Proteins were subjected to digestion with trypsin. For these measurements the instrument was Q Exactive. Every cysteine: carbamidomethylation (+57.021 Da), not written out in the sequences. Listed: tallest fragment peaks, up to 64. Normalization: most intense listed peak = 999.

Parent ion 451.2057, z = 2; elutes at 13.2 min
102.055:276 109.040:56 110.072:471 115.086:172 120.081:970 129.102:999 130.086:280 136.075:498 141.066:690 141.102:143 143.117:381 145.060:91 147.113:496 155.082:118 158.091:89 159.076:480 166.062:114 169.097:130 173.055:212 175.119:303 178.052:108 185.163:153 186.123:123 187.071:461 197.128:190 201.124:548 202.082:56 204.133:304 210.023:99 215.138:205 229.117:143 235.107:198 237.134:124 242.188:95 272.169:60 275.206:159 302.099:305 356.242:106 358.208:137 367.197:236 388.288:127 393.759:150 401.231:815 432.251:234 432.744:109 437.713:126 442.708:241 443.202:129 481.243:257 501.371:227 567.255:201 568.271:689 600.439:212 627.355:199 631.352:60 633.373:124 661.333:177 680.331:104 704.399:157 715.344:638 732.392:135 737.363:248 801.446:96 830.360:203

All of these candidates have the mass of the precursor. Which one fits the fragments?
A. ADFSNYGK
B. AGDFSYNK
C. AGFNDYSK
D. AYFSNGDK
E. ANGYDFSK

A; ADFSNYGK. b and y ions matched to peaks: 8 for A, 2 for B, 2 for C, 3 for D and 2 for E.

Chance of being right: 99%
Ion assignments:
y1: 147.113
y2: 204.133
y3: 367.197
y4: 481.243
y5: 568.271
y6: 715.344
y7: 830.360
b2: 187.071
y1-H2O: 129.102
y1-NH3: 130.086
y2-H2O: 186.123
a2: 159.076
immonium F: 120.081
immonium Y: 136.075